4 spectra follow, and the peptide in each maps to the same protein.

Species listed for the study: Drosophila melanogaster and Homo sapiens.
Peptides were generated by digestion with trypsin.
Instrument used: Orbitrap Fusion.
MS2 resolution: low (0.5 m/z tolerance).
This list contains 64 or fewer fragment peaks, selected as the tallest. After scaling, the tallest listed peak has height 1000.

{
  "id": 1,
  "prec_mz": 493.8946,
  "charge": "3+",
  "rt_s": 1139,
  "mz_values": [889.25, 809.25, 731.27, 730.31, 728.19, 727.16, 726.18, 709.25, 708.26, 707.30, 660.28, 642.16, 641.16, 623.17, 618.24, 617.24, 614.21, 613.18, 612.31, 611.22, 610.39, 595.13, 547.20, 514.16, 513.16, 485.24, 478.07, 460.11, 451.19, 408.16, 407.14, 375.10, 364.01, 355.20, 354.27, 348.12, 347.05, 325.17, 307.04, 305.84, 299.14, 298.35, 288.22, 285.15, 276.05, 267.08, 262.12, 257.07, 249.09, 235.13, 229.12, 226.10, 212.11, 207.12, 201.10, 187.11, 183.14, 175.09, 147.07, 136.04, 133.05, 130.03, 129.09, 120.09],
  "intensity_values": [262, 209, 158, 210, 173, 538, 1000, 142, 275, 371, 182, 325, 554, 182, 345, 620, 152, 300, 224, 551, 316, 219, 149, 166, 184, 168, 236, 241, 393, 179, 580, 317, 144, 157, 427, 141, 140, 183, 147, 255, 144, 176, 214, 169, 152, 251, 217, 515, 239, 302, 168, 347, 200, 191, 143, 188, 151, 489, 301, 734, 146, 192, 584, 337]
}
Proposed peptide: EHPNYIDC[+57.0215]YLR
Estimated confidence: 99%
Fragment annotation: 175.09 is y1, 288.22 is y2, 451.19 is y3, 226.10 is y3++, 611.22 is y4, 726.18 is y5, 267.08 is b2, 478.07 is b4, 641.16 is b5, 460.11 is b4-H2O, 623.17 is b5-H2O, 364.01 is b3 or y5++, 136.04 is imm Y, 612.31 is y4 13C, 727.16 is y5 13C

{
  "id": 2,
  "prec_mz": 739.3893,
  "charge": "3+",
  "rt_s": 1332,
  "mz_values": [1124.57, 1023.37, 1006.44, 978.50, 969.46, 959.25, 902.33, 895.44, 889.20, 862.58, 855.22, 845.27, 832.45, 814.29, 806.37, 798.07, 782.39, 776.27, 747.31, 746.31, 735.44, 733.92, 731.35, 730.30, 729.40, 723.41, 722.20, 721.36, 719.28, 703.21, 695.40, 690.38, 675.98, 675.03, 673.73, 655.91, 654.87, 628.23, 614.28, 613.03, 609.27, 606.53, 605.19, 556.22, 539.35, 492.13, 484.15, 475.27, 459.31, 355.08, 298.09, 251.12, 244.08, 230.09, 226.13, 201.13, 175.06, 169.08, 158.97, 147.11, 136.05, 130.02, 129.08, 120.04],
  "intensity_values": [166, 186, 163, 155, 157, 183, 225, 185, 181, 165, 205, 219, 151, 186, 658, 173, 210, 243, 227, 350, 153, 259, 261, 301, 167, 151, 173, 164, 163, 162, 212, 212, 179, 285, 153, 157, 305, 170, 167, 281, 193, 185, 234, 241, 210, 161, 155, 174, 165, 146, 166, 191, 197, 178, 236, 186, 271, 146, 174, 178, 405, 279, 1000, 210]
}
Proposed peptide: AKYEIPAEIQNNVASLHYR
Estimated confidence: 99%
Fragment annotation: 175.06 is y1, 475.27 is y3, 746.31 is y6, 845.27 is y7, 959.25 is y8, 722.20 is y12++, 806.37 is y14++, 492.13 is b4, 605.19 is b5, 902.33 is b8, 136.05 is imm Y

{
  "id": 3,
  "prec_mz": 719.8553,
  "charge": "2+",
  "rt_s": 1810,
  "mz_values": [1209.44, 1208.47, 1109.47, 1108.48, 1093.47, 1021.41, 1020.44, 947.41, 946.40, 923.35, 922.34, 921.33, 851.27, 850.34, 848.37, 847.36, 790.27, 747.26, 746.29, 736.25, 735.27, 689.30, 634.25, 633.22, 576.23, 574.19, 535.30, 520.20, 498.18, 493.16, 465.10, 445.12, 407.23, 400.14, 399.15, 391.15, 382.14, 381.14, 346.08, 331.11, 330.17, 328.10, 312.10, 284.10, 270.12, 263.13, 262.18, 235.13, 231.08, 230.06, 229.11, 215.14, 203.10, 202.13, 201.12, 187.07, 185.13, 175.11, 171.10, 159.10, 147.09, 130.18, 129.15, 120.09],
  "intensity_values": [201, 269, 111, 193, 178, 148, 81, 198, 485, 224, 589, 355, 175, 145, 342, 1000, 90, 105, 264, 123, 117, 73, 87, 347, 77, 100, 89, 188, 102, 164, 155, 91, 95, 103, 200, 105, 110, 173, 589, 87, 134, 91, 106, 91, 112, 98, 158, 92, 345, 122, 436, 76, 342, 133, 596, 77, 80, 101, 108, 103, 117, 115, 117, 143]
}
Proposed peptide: TEDFVTLLEESR
Estimated confidence: 99%
Fragment annotation: 175.11 is y1, 262.18 is y2, 391.15 is y3, 520.20 is y4, 633.22 is y5, 746.29 is y6, 847.36 is y7, 946.40 is y8, 1093.47 is y9, 1208.47 is y10, 231.08 is b2, 346.08 is b3, 493.16 is b4, 328.10 is b3-H2O, 574.19 is b5-H2O, 203.10 is a2, 465.10 is a4, 1020.44 is a9, 120.09 is imm F, 634.25 is y5 13C, 747.26 is y6 13C, 848.37 is y7 13C, 947.41 is y8 13C, 1209.44 is y10 13C

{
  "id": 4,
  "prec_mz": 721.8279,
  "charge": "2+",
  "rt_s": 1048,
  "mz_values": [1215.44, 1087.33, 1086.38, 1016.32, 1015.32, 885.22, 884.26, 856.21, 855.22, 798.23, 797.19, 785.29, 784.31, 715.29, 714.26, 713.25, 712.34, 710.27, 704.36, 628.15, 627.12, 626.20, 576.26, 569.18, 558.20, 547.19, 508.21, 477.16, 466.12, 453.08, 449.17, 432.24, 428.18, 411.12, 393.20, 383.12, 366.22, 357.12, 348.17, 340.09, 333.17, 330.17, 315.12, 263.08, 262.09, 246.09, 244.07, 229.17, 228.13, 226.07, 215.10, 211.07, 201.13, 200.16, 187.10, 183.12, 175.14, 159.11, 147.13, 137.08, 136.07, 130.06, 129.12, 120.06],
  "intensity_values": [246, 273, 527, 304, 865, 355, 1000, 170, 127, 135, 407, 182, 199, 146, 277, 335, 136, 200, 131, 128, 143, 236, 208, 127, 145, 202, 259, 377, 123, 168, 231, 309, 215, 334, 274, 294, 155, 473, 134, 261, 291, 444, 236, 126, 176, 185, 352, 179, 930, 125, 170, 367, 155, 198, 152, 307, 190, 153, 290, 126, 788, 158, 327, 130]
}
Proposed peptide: LNEAMSSYDVADK
Estimated confidence: 99%
Fragment annotation: 147.13 is y1, 262.09 is y2, 333.17 is y3, 432.24 is y4, 547.19 is y5, 710.27 is y6, 797.19 is y7, 884.26 is y8, 1015.32 is y9, 508.21 is y9++, 1086.38 is y10, 1215.44 is y11, 228.13 is b2, 357.12 is b3, 428.18 is b4, 129.12 is y1-H2O, 244.07 is y2-H2O, 315.12 is y3-H2O, 211.07 is b2-NH3, 340.09 is b3-NH3, 411.12 is b4-NH3, 200.16 is a2, 713.25 is parent-H2O++, 136.07 is imm Y, 798.23 is y7 13C, 885.22 is y8 13C, 1016.32 is y9 13C, 1087.33 is y10 13C

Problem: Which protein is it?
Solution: Ctr9, isoform A (Ctr9, Q7K0X3, Drosophila melanogaster).

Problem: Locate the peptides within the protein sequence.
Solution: TEDFVTLLEESR (56-67), AKYEIPAEIQNNVASLHYR (445-463), LNEAMSSYDVADK (506-518), EHPNYIDCYLR (526-536).

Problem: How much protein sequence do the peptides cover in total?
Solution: 55 of 1150 residues, which is 5%.